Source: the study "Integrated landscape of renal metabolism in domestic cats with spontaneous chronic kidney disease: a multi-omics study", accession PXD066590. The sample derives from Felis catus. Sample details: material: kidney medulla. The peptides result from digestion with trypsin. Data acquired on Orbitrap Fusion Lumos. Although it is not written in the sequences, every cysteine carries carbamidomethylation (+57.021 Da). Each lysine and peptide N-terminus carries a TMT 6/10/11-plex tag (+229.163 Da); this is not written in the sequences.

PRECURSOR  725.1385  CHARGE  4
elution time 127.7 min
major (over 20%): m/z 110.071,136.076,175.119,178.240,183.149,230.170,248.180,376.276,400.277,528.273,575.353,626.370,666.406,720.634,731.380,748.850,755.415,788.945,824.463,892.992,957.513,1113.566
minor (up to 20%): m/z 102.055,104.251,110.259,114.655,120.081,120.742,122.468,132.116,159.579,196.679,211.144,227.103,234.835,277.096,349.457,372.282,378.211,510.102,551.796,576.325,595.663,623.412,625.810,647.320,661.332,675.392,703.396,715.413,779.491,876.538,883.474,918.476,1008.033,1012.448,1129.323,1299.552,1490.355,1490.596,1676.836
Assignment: GLPEEQTEHAFVNVLTRGDLSSIR
P(correct): 90%
PTMs: only the fixed ones; Chemical formula: C123[13C]4H206N35[15N]O41; Precursor error: +0.1 ppm; Intensity explained: 57%; Species: Felis catus; Precursor neutral mass: 2896.525 Da
Explained peaks: E immonium = 102.055, H immonium = 110.071, F immonium = 120.081, y1+ = 175.119, int. LP-CO = 183.149, int. LP = 211.144, int. PE = 227.103, whole tag = 230.170, a2+ = 372.282, b2+ = 400.277, y5+ = 575.353, y16+++ = 595.663, b9++ = 625.810, b4+ = 626.370, b10++ = 661.332, y13++ = 715.413, prec-H2O++++ = 720.634, b5+ = 755.415, y14++ = 788.945, y15++ = 824.463, b6+ = 883.474, y16++ = 892.992, y17++ = 957.513, y18++ = 1008.033, b8+ = 1113.566